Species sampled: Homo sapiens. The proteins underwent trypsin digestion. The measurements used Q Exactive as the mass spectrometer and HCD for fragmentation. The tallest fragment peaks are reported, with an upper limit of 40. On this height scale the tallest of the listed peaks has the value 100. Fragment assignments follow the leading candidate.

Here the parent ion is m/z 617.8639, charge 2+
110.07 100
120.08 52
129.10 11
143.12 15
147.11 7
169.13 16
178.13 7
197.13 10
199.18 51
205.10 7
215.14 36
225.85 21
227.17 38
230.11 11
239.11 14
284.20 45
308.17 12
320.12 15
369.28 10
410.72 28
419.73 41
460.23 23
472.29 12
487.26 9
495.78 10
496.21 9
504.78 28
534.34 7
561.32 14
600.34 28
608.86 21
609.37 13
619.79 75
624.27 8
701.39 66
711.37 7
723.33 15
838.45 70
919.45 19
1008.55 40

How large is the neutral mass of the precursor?
1233.713 Da. Working: subtract the proton mass 1.00728 from the m/z, then multiply by 2.

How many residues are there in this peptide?
It has 11 residues.

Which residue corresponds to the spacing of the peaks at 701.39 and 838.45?
Spacing 137.06 -> histidine (H), residue mass 137.06.

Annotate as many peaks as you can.
215.14 y2, 472.29 y4, 600.34 y5, 701.39 y6, 838.45 y7, 419.73 y7^2, 1008.55 y9, 504.78 y9^2, 561.32 y10^2, 227.17 b2, 284.20 b3, 534.34 b5, 197.13 y2-H2O, 410.72 y7-H2O^2, 495.78 y9-H2O^2, 199.18 a2, 608.86 precursor-H2O^2, 230.11 internal TQ, 239.11 internal HT, 308.17 internal GIH, 487.26 internal TQTR, 110.07 immonium H

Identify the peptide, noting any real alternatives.
LLGIHTQTRPV
Estimated probability: 0.99
Lower-ranked matches: none in contention

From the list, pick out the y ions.
y2, y4, y5, y6, y7, y9 and y10.